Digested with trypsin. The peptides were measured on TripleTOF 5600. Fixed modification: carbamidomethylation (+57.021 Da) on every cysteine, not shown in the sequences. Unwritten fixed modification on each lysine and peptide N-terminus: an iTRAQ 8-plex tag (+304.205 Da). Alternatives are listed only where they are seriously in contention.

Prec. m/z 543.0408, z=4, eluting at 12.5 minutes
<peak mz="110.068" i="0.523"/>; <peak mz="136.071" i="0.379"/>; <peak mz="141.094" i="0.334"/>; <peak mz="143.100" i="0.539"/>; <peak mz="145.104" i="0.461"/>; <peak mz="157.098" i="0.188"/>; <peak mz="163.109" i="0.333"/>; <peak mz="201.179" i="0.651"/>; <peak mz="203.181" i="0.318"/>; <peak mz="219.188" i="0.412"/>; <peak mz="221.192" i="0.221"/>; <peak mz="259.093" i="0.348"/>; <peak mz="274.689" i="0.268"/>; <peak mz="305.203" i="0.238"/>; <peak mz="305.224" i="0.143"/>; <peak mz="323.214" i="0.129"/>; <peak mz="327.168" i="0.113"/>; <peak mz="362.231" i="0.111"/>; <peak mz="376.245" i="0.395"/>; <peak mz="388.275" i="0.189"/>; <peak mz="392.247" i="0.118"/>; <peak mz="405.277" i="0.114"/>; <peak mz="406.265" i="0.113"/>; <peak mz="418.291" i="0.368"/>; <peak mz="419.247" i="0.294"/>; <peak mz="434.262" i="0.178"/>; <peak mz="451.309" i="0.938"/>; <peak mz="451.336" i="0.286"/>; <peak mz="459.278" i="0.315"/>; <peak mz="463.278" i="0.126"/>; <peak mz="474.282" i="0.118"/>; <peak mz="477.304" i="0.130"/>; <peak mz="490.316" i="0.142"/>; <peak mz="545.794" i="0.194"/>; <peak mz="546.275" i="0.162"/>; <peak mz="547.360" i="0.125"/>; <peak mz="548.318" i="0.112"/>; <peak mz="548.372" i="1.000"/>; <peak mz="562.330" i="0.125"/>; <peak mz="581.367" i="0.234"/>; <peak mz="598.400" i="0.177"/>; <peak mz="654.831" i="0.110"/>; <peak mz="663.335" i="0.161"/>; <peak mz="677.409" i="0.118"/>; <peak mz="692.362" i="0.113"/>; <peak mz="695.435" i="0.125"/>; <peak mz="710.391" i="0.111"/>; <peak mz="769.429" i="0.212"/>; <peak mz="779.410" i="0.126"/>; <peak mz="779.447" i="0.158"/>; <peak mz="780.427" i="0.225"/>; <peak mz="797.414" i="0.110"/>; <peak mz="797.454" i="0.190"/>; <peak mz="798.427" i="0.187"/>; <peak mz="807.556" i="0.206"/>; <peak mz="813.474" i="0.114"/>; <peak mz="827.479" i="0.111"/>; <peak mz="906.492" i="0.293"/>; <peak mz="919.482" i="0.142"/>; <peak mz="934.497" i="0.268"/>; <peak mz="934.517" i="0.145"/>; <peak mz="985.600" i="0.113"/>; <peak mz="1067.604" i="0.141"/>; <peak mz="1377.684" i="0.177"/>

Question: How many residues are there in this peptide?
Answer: 14 residues in total.

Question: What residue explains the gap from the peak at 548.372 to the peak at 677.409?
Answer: The gap equals 129.037 and corresponds to glutamate (E), which has a residue mass of 129.043.

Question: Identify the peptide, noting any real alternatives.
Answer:
1. IYESHVGMSSPEPK (0.99)

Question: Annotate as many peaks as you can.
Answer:
548.372 → y2 +PK
274.689 → y2^2
677.409 → y3 +E
418.291 → b1 +I
581.367 → b2 +Y
710.391 → b3 +E
934.497 → b5 +SH
545.794 → b7^2 +VG
654.831 → b9^2 +MS
779.410 → b4-18
1377.684 → b10-18
906.492 → a5
110.068 → H immonium

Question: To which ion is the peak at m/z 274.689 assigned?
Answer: The identity of the m/z 274.689 peak is y2^2: the last 2 residues (PK), charge 2+.